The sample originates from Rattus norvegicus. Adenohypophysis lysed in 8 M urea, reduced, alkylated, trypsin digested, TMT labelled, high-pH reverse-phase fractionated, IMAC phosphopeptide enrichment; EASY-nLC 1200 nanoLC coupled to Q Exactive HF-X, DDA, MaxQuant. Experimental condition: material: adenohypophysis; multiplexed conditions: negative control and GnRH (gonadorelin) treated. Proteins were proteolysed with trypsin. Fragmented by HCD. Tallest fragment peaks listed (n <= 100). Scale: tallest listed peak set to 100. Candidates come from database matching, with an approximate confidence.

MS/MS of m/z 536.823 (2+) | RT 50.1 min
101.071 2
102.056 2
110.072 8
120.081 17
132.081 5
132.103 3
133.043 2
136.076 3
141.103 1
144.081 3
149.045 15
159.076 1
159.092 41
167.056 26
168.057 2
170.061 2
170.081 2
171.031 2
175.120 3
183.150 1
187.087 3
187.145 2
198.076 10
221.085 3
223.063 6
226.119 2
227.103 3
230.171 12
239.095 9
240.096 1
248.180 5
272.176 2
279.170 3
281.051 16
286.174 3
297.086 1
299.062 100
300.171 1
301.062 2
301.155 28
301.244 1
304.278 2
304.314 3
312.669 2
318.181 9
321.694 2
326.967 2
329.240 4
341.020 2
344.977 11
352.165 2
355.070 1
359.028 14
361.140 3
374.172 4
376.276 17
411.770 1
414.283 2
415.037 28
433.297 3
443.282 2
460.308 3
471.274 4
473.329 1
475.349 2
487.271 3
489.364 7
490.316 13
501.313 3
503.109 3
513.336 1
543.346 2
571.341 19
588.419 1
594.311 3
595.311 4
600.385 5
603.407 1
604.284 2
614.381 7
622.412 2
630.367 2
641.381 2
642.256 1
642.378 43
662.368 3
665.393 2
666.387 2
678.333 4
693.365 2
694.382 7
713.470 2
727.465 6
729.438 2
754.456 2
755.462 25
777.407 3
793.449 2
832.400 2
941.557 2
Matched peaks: 101.071 immonium Q, 132.103 y1, 159.092 immonium W, 230.171 tag ion, 300.171 y2-H2O, 301.244 a1, 318.181 y2, 329.240 b1, 443.282 b2, 543.346 a3, 571.341 b3, 614.381 a4, 630.367 y5, 642.378 b4, 727.465 a5, 755.462 b5, 941.557 b6
Best candidate: (tmt)-VNQAIWL
Confidence: 95%
Chemical formula: C48[13C]4H82N11[15N]O12
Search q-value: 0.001
Protein's organism: Rattus norvegicus
Neutral mass: 1071.631 Da
Specificity: one end was not made by the enzyme
Residues whose order the peaks leave open: none